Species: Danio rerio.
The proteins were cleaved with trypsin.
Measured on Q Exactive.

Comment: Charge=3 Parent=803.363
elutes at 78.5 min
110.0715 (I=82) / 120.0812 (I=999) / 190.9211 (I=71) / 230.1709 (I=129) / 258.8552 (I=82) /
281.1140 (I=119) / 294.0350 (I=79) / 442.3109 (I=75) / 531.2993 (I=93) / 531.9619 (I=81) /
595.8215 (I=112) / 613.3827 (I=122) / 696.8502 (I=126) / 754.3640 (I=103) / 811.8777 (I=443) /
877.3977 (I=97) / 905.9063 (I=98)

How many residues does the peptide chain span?
17 residues in total.

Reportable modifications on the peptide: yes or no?
Yes (a TMT 6/10/11-plex tag on the N-terminus and a TMT 6/10/11-plex tag on K1).

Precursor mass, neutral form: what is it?
It comes to 2407.067 Da, via (m/z − 1.00728) × 3.

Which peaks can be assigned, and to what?
120.0812  immonium F
230.1709  tag ion
281.1140  y2
531.2993  b5++
595.8215  b6++
696.8502  b8++
754.3640  b9++
811.8777  b10++
877.3977  b11++
905.9063  b12++

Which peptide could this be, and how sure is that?
(+229.16)-K(+229.16)EESEESDDDMGFGLFD, probability 99%

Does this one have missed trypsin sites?
1 in total, after K1.